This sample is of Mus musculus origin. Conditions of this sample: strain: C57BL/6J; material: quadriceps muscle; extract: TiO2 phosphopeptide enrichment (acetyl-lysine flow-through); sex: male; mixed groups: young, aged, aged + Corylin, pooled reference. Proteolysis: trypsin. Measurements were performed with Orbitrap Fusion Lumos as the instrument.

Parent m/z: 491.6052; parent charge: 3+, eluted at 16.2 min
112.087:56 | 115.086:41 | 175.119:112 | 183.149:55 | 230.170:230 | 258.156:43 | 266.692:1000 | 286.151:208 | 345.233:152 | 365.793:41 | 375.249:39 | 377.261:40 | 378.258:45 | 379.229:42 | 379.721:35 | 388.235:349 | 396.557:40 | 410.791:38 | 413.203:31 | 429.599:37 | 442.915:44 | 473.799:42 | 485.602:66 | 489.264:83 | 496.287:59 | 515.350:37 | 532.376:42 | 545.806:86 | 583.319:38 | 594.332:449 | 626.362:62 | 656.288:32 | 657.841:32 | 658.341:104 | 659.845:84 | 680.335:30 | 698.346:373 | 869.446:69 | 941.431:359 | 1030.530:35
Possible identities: {"[+42.0106]-SRPLSDQDK[+229.1629]R": "99%"}
Mods: acetylation on the N-terminus and a TMT 6/10/11-plex tag on K9
Elemental formula: C58[13C]4H106N19[15N]O21
Share of listed intensity explained: 80%
Bonds covered: 7 of 9
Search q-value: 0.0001
Precursor neutral mass: 1471.794 Da
Order not shown by the fragments: S1-R2, Q7-D8
Identified fragments: 112.09 immonium R-NH3, 175.12 y1, 230.17 tag ion, 258.16 a2, 266.69 y2 2+, 286.15 b2, 379.23 y4-H2O 2+, 379.72 y4-NH3 2+, 388.24 y4 2+, 396.56 y8 3+, 413.20 internal PLSD, 485.60 precursor-H2O 3+, 489.26 y6 2+, 496.29 b4, 515.35 y2-NH3, 532.38 y2, 545.81 y7 2+, 583.32 b5, 594.33 y8 2+, 656.29 internal PLSDQD, 680.34 b6-H2O, 698.35 b6, 941.43 b8